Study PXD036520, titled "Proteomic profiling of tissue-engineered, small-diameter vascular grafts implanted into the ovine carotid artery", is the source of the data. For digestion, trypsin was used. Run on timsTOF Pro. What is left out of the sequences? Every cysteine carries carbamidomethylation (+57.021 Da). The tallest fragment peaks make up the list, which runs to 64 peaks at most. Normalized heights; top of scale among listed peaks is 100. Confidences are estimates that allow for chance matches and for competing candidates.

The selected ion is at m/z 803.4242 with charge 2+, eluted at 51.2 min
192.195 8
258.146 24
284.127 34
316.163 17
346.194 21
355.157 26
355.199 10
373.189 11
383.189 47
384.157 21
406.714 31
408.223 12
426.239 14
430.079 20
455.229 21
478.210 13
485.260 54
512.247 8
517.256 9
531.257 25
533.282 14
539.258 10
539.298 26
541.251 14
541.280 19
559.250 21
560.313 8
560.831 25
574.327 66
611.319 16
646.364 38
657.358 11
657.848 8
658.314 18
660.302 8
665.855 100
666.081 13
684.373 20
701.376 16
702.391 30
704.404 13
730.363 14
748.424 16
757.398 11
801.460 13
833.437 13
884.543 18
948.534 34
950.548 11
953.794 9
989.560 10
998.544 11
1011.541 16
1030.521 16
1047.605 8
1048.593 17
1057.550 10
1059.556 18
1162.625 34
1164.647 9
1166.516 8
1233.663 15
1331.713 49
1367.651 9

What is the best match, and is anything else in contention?
GFAPADVFVQWLQK
Match confidence: near certain, 99%

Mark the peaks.
665.86 y11++, 574.33 y4, 383.19 int(PADV), 948.53 y7, 1162.63 y9, 702.39 y5, 531.26 a6, 258.15 y2-NH3, 559.25 b6, 658.31 b7, 316.16 int(FAP), 701.38 y12++, 1233.66 y10, 541.25 b6-H2O, 801.46 y6, 373.19 b4, 657.36 y11-NH3++, 1047.61 y8

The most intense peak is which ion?
The ion y11++ gives the peak at m/z 665.855; it corresponds to the last 11 residues (PADVFVQWLQK), charge 2+.